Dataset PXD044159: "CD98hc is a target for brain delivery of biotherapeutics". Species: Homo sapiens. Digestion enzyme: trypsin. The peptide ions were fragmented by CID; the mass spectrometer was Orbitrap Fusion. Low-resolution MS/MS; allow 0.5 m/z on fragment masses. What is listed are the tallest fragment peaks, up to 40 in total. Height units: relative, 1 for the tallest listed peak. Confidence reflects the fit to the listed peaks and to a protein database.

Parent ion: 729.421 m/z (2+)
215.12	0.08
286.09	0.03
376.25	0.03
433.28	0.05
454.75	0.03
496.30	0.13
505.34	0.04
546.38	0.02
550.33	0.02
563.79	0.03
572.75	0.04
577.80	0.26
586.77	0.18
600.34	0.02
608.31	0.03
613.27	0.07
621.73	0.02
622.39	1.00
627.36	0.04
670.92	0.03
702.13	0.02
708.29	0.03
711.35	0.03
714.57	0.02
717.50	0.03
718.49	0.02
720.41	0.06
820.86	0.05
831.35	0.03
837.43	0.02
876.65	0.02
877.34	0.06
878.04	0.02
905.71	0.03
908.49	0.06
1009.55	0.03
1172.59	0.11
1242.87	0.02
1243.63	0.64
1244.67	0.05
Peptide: (+229.16)-IHFPLATYAPV
Match confidence: 0.99
Calculated monoisotopic mass: 1456.8281 Da | Share of listed intensity explained: 80% | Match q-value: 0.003 | Measured neutral mass: 1456.827 Da | Cleavage: one end was not made by the enzyme
Ion assignments:
- y2, 215.12
- y3, 286.09
- b6++, 454.75
- b7-H2O++, 496.30
- y5, 550.33
- b8-H2O++, 577.80
- b8++, 586.77
- b9++, 622.39
- b3, 627.36
- parent-H2O++, 720.41
- y8, 831.35
- b5, 837.43
- b6, 908.49
- b7, 1009.55
- b8, 1172.59
- b9, 1243.63
- b9 isotope, 1244.67